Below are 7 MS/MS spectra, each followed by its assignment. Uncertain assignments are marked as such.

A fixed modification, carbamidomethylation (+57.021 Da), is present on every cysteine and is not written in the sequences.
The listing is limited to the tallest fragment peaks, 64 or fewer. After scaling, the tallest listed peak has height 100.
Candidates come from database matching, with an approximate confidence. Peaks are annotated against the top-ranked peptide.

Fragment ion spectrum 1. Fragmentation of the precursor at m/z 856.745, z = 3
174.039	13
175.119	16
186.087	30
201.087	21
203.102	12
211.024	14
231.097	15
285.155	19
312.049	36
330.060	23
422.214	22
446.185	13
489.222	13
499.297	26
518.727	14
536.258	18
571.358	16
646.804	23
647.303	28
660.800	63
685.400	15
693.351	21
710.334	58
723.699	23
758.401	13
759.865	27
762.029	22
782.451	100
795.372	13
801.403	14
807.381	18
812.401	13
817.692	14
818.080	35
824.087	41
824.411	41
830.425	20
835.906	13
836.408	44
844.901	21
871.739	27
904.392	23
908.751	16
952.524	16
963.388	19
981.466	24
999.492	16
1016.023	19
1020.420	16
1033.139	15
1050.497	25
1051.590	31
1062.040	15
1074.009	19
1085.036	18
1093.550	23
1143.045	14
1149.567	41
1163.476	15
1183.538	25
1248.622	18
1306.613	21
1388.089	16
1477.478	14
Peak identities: 782.451 = y7, 660.800 = b13²⁺, 710.334 = b14²⁺, 824.411 = parent-H3PO4³⁺ iso1, 1149.567 = y10, 824.087 = parent-H3PO4³⁺, 1051.590 = y10-H3PO4, 186.087 = b2, 759.865 = b15²⁺, 1050.497 = y9, 1183.538 = b12, 981.466 = b10, 1093.550 = y21-H3PO4²⁺, 762.029 = y21³⁺, 422.214 = b4, 693.351 = y12²⁺, 844.901 = y15²⁺, 1074.009 = y20²⁺, 285.155 = b3, 536.258 = b5, 571.358 = y5, 175.119 = y1, 952.524 = y9-H3PO4, 685.400 = y6, 835.906 = y15-H2O²⁺, 203.102 = int TT
Suggested sequence: NAVHNATTATSDHVVTS(+79.97)PNPLSVR - 95%
Molecular formula: C104H171N34O40P

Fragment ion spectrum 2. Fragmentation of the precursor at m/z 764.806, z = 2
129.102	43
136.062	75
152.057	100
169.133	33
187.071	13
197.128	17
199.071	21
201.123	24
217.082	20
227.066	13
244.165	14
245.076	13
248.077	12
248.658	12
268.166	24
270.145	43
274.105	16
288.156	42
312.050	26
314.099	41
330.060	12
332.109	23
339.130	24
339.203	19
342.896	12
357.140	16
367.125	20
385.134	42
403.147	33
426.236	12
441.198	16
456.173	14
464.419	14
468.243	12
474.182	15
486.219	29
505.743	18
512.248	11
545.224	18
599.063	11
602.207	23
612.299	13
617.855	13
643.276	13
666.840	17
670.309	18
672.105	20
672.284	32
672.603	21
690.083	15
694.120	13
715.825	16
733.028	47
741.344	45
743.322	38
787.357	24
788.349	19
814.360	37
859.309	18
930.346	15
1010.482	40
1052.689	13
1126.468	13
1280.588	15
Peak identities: 741.344 = b8, 288.156 = y3-H3PO4, 385.134 = b4-H2O, 314.099 = b3-H2O, 403.147 = b4, 201.123 = y2-H3PO4, 268.166 = int APV, 332.109 = b3, 602.207 = y5, 217.082 = a2, 339.203 = int APVA, 670.309 = b7, 859.309 = y8, 274.105 = int DSA, 715.825 = parent-H3PO4²⁺, 930.346 = y9, 227.066 = b2-H2O, 1126.468 = y11, 245.076 = b2
Suggested sequence: EDSAPVAAGESESS(+79.97)L - 60%; EDSAPVAAGESES(+79.97)SL - 30%; EDSAPVAAGES(+79.97)ESSL - 5%

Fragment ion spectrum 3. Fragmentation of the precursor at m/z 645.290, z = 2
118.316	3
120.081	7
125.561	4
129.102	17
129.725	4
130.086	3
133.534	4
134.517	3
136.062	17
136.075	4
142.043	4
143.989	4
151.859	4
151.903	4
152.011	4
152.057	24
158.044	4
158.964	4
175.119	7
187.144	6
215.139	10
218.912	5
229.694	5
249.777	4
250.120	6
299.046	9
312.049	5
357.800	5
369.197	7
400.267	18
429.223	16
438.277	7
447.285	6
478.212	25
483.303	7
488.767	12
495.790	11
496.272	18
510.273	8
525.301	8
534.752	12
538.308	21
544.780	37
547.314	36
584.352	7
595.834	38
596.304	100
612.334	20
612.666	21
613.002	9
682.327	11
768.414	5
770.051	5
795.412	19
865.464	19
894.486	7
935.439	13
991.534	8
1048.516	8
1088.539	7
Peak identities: 596.304 = parent-H3PO4²⁺, 795.412 = y6, 496.272 = y8²⁺, 400.267 = y3, 682.327 = y5, 299.046 = b2, 991.534 = y8, 510.273 = b5-H3PO4, 483.303 = y4-H3PO4, 175.119 = y1, 894.486 = y7, 584.352 = y5-H3PO4, 447.285 = y8-H3PO4²⁺
Suggested sequence: MS(+79.97)PVLTT(+79.97)PKR - 95%
Molecular formula: C49H90N14O20P2S

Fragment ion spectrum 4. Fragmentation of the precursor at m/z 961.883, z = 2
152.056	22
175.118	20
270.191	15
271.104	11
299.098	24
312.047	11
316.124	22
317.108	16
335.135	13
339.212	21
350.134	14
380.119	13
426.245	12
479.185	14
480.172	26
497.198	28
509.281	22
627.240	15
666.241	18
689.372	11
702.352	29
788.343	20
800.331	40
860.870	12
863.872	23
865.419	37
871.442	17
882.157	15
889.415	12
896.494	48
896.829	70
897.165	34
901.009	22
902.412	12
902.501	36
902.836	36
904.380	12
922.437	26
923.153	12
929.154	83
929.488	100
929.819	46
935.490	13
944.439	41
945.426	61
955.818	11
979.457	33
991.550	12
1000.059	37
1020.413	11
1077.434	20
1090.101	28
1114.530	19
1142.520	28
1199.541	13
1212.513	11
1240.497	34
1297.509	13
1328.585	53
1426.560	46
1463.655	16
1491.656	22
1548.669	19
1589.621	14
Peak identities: 1328.585 = b12-H3PO4, 1426.560 = b12, 800.331 = b6, 865.419 = b7-H3PO4, 1240.497 = b10, 979.457 = b9-H3PO4, 702.352 = b6-H3PO4, 1142.520 = b10-H3PO4, 497.198 = y5, 480.172 = y5-NH3, 922.437 = b8-H3PO4, 316.124 = y4-H2O, 1491.656 = b13-H3PO4, 339.212 = b3-H3PO4, 1077.434 = b9, 1548.669 = b14-H3PO4, 317.108 = y4-NH3, 270.191 = b2, 1589.621 = b13, 350.134 = int EYG, 479.185 = y5-H2O, 1199.541 = b11-H3PO4, 335.135 = int YGN, 1297.509 = b11, 426.245 = b4-H3PO4, 1212.513 = a10, 1020.413 = b8
Suggested sequence: RLS(+79.97)SFEYGGYGEYGNGS - 75%; RLSS(+79.97)FEYGGYGEYGNGS - 20%

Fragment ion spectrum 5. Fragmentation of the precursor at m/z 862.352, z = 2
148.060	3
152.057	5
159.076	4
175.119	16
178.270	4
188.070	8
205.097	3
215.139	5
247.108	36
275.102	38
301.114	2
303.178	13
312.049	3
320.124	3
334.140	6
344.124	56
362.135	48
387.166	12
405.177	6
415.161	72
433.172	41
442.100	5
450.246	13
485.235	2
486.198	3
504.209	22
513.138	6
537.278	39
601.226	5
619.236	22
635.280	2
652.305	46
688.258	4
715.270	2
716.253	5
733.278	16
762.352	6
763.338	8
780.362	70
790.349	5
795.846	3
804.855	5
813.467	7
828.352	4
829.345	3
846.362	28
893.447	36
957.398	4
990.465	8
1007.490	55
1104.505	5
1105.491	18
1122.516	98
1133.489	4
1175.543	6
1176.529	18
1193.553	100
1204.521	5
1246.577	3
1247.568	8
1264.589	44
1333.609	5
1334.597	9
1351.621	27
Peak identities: 1193.553 = y10, 1122.516 = y9, 780.362 = y6, 1007.490 = y8, 362.135 = b3-H3PO4, 652.305 = y5, 1264.589 = y11, 433.172 = b4-H3PO4, 537.278 = y4, 275.102 = b2-H3PO4, 893.447 = y7, 846.362 = b8-H3PO4, 1351.621 = y12, 504.209 = b5-H3PO4, 619.236 = b6-H3PO4, 1105.491 = y9-NH3, 1176.529 = y10-NH3, 175.119 = y1, 733.278 = b7-H3PO4, 450.246 = y3, 303.178 = y2, 1334.597 = y12-NH3, 763.338 = y6-NH3, 990.465 = y8-NH3, 1247.568 = y11-NH3, 513.138 = b4-H2O, 762.352 = y6-H2O, 1175.543 = y10-H2O, 1104.505 = y9-H2O, 1333.609 = y12-H2O, 442.100 = b3-H2O, 159.076 = int SA, 1246.577 = y11-H2O, 635.280 = y5-NH3, 301.114 = int ADN
Suggested sequence: (+42.01)-S(+79.97)YSAADNLQDSFQR - 95%
Molecular formula: C69H103N20O30P

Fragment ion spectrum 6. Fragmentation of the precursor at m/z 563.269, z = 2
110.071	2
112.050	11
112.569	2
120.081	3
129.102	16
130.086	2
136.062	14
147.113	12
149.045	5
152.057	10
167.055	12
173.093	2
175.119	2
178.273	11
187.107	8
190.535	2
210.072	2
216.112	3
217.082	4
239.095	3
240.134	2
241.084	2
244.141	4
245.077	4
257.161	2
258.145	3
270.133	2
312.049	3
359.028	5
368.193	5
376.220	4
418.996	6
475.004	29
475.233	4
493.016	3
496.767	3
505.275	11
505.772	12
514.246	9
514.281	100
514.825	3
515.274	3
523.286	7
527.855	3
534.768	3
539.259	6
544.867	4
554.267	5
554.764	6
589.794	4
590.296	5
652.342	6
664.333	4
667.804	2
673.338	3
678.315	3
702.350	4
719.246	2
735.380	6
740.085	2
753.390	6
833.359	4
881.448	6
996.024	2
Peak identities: 514.281 = parent-H3PO4²⁺, 129.102 = y1-H2O, 147.113 = y1, 539.259 = b5-H3PO4, 753.390 = b7-H3PO4, 881.448 = b8-H3PO4, 652.342 = b6-H3PO4, 554.764 = parent-NH3²⁺, 554.267 = parent-H2O²⁺, 376.220 = y3, 833.359 = b7-H2O, 244.141 = b2, 258.145 = y2-NH3, 257.161 = y2-H2O, 270.133 = b5-H3PO4²⁺, 130.086 = y1-NH3
Suggested sequence: RSPS(+79.97)ELTQK - 85%; RS(+79.97)PSELTQK - 15%
Molecular formula: C43H77N14O19P

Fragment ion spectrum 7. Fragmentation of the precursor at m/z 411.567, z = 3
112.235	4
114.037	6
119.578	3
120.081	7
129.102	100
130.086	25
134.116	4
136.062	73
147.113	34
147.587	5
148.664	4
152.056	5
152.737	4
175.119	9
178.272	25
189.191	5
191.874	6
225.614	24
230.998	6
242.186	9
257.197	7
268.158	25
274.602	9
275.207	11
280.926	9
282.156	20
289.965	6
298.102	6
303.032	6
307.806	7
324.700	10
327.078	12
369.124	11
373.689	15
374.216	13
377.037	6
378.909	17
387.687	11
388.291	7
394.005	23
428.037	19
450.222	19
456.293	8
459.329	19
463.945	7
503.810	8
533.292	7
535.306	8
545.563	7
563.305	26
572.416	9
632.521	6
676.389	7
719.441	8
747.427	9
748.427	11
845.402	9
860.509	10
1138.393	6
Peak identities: 129.102 = y1-H2O, 147.113 = y1, 563.305 = b5-H3PO4, 130.086 = y1-NH3, 225.614 = b4-H3PO4²⁺, 282.156 = b5-H3PO4²⁺, 459.329 = y4, 450.222 = b4-H3PO4, 378.909 = parent-H3PO4³⁺, 374.216 = b7-H3PO4²⁺, 387.687 = b6²⁺, 275.207 = y2, 860.509 = b8-H3PO4, 845.402 = b7, 274.602 = b4²⁺, 572.416 = y5, 747.427 = b7-H3PO4, 388.291 = y3, 257.197 = y2-H2O, 676.389 = b6-H3PO4, 147.587 = b2²⁺
Suggested sequence: HRSS(+79.97)IIALKK - 75%; HRS(+79.97)SIIALKK - 25%

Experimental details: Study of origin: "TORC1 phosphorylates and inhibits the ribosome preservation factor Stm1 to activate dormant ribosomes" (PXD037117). Organisms in this study: Saccharomyces cerevisiae and Homo sapiens. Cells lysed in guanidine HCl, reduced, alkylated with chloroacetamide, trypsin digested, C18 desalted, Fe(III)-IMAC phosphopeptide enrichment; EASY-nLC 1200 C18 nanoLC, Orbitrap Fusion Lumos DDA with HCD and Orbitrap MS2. Acquired on Orbitrap Fusion Lumos.